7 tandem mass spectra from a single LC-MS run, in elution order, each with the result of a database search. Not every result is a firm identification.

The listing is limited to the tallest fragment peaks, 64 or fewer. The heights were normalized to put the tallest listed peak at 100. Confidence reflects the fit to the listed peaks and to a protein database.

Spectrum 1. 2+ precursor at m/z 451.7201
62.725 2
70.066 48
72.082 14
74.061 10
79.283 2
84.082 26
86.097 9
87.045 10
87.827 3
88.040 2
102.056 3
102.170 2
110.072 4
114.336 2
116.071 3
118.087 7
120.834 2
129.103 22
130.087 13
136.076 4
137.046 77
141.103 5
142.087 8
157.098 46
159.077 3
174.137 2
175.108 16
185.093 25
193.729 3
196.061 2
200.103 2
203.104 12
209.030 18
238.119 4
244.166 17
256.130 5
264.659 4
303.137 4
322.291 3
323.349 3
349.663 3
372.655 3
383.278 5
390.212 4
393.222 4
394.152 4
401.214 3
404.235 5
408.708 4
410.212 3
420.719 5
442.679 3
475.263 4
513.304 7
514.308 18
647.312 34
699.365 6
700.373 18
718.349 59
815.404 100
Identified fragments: 70.066: P immonium | 72.082: V immonium | 88.040: D immonium | 118.087: y1 | 157.098: a2 | 185.093: b2 | 238.119: b3-H2O | 256.130: b3 | 349.663: b7^2 | 475.263: y4 | 647.312: y6 | 718.349: y7 | 815.404: y8
Possible peptides: {"SPAGDRNSV": "secure"}
Modified residues: none
Chemical formula: C35H59N13O15
Precursor mass error: +0.3 ppm
From protein: Caskin-2 (CASKIN2, Q8WXE0)

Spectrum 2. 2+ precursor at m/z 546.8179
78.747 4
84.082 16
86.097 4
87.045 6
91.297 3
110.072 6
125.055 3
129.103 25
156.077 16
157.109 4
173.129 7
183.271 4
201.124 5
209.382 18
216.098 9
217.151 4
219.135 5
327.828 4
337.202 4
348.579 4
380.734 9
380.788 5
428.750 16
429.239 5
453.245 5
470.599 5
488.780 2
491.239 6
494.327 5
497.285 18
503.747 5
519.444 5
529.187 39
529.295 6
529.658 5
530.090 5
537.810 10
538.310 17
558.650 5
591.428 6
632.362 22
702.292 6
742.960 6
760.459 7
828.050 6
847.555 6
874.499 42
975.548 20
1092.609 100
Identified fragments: 84.082: K-NH3 immonium | 86.097: L/I immonium | 110.072: H immonium | 201.124: y2-H2O | 219.135: y2 | 380.734: b6^2 | 428.750: b7-H2O^2 | 429.239: b7-NH3^2 | 537.810: parent-H2O^2 | 538.310: parent-NH3^2 | 632.362: b5 | 760.459: b6 | 874.499: b7 | 975.548: b8
Possible peptides: {"RPQLHKNTV": "probable"}
Modified residues: none
Chemical formula: C47H81N17O13
Precursor mass error: +1.2 ppm
From protein: E3 ubiquitin/ISG15 ligase TRIM25 (TRIM25, Q14258)

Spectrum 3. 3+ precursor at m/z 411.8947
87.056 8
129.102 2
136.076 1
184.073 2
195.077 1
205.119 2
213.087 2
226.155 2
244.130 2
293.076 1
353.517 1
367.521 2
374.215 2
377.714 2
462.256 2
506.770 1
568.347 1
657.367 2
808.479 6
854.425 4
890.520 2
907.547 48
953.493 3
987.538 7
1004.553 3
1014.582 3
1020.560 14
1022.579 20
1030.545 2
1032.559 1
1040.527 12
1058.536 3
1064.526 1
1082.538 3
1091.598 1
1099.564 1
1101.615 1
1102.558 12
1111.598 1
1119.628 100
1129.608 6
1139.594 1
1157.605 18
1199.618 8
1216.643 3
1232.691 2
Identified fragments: 87.056: a1 | 136.076: Y immonium | 195.077: b2-NH3 | 205.119: y2 | 213.087: int. PD | 506.770: b8-NH3^2 | 890.520: y7-NH3 | 907.547: y7 | 1004.553: y8-H2O | 1022.579: y8 | 1099.564: b9-NH3 | 1101.615: y9-H2O | 1119.628: y9
Possible peptides: {"NPDYRKRVSV": "probable"}
Modified residues: none
Chemical formula: C53H88N18O16
Precursor mass error: -0.2 ppm
From protein: Junction plakoglobin (JUP, P14923)

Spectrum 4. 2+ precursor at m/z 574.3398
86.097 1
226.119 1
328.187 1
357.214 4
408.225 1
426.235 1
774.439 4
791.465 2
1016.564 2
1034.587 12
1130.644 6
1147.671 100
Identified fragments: -
Possible peptides: unidentified

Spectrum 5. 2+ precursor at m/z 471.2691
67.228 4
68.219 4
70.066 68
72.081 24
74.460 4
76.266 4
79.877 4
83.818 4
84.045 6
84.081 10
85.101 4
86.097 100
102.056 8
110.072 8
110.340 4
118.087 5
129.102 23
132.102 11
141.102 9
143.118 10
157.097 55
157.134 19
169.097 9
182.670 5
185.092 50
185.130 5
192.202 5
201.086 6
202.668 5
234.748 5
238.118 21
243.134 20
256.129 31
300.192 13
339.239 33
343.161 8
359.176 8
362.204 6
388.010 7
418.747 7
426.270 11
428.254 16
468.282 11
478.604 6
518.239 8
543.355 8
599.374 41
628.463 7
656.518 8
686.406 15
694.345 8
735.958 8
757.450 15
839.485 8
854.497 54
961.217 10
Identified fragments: 70.066: P immonium | 84.045: E-H2O immonium | 84.081: K-NH3 immonium | 86.097: L/I immonium | 102.056: E immonium | 132.102: y1 | 141.102: int. PA-CO | 157.097: a2 | 169.097: int. PA | 185.092: b2 | 238.118: b3-H2O | 243.134: y2-H2O | 256.129: b3 | 300.192: y5^2 | 339.239: int. PLK | 343.161: b4 | 418.747: y8-H2O^2 | 426.270: int. SPLK | 468.282: int. PLKE | 599.374: y5 | 686.406: y6 | 757.450: y7 | 854.497: y8
Possible peptides: {"SPASPLKEL": "secure"}
Modified residues: none
Chemical formula: C42H72N10O14
Precursor mass error: +0.7 ppm
From protein: A-kinase anchor protein 10, mitochondrial (AKAP10, O43572)

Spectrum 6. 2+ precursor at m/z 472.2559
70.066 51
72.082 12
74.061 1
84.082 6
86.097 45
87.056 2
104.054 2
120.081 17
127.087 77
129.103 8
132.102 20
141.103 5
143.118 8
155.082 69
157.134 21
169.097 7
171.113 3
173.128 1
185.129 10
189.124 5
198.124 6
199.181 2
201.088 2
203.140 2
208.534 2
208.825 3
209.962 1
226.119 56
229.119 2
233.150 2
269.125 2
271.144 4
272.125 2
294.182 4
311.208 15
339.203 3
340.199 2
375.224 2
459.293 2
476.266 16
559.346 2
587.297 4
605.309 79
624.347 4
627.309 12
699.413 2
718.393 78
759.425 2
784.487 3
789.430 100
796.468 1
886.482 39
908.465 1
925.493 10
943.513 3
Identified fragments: 70.066: P immonium | 86.097: L/I immonium | 104.054: M immonium | 127.087: a2 | 132.102: y1 | 141.103: int. PA-CO | 155.082: b2 | 157.134: int. AI-CO | 169.097: int. PA | 171.113: y2-H2O | 185.129: int. AI | 189.124: y2 | 198.124: a3 | 226.119: b3 | 311.208: a4 | 339.203: b4 | 476.266: y4 | 587.297: y5-H2O | 605.309: y5 | 624.347: b6 | 718.393: y6 | 789.430: y7 | 886.482: y8
Possible peptides: {"GPAIERMGL": "secure"}
Modified residues: none
Chemical formula: C40H70N12O12S
Precursor mass error: +1.7 ppm
From protein: Heterogeneous nuclear ribonucleoprotein M (HNRNPM, P52272)

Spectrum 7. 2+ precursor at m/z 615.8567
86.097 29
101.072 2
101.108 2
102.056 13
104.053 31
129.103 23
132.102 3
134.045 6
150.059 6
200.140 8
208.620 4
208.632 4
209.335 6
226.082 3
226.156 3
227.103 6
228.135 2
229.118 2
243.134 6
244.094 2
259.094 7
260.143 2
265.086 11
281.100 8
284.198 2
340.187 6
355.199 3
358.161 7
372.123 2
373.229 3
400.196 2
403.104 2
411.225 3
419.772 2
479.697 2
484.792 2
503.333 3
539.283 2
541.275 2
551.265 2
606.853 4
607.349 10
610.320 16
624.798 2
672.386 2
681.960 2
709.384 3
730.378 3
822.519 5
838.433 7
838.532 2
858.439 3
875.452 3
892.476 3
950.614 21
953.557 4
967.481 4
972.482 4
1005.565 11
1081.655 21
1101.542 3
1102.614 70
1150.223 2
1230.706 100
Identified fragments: 86.097: L/I immonium | 101.072: Q immonium | 101.108: a1 | 104.053: M immonium | 150.059: y1 | 226.156: b2 | 281.100: y2 | 606.853: parent-H2O^2 | 607.349: parent-NH3^2 | 875.452: y7-NH3 | 892.476: y7 | 950.614: b8 | 1005.565: y8 | 1081.655: b9 | 1102.614: y9 | 1230.706: parent
Possible peptides: {"KPIQRTILMM": "secure"}
Modified residues: none
Chemical formula: C54H99N15O13S2
Precursor mass error: +0.0 ppm
From protein: Elongation factor 2 (EEF2, P13639)

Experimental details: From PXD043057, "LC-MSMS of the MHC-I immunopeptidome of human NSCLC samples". Source organism: Homo sapiens. Recorded for this sample: material: lung tumor tissue; clinical group: non-small cell lung carcinoma; extract: MHC class I immunoprecipitation (W6/32), eluted peptides. The workflow contained no protease digestion step. Note that the instrument was orbitrap.